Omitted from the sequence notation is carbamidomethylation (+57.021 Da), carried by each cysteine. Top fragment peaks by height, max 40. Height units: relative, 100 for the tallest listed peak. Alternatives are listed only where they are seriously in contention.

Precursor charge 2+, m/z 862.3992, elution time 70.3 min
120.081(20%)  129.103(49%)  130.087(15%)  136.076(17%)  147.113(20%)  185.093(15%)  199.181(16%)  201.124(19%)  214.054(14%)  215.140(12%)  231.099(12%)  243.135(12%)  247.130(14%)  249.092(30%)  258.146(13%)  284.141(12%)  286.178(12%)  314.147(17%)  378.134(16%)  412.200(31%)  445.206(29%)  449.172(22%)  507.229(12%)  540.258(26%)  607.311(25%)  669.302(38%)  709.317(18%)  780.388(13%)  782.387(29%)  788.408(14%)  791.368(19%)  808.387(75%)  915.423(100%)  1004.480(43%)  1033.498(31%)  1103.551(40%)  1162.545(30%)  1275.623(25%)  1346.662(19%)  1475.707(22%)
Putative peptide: TM[+15.9949]EALEDTWENLQK
Posterior probability: 90%
Alternative assignments: none
Elemental formula: C73H114N18O28S
Calculated monoisotopic mass: 1722.7771 Da
Error: +3.9 ppm
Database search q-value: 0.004
Precursor neutral mass: 1722.784 Da
Termini: one end was not made by the enzyme
Order not fixed by the main ion series: T1-M2, D7-Q13
Labelled peaks:
120.081(20%)(unknown)  129.103(49%)(y1-H2O)  130.087(15%)(y1-NH3)  136.076(17%)(unknown)  147.113(20%)(y1)  185.093(15%)(b2-CH4SO)  199.181(16%)(unknown)  201.124(19%)(unknown)  214.054(14%)(unknown)  215.140(12%)(unknown)  231.099(12%)(unknown)  243.135(12%)(unknown)  247.130(14%)(unknown)  249.092(30%)(b2)  258.146(13%)(y2-NH3)  284.141(12%)(unknown)  286.178(12%)(unknown)  314.147(17%)(unknown)  378.134(16%)(b3)  412.200(31%)(unknown)  445.206(29%)(unknown)  449.172(22%)(b4)  507.229(12%)(unknown)  540.258(26%)(unknown)  607.311(25%)(unknown)  669.302(38%)(unknown)  709.317(18%)(unknown)  780.388(13%)(unknown)  782.387(29%)(unknown)  788.408(14%)(unknown)  791.368(19%)(unknown)  808.387(75%)(unknown)  915.423(100%)(unknown)  1004.480(43%)(unknown)  1033.498(31%)(y8)  1103.551(40%)(unknown)  1162.545(30%)(y9)  1275.623(25%)(y10)  1346.662(19%)(y11)  1475.707(22%)(y12)

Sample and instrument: Proteolysis was carried out with trypsin. The fragmentation method was HCD, and the measurements were made on Q Exactive.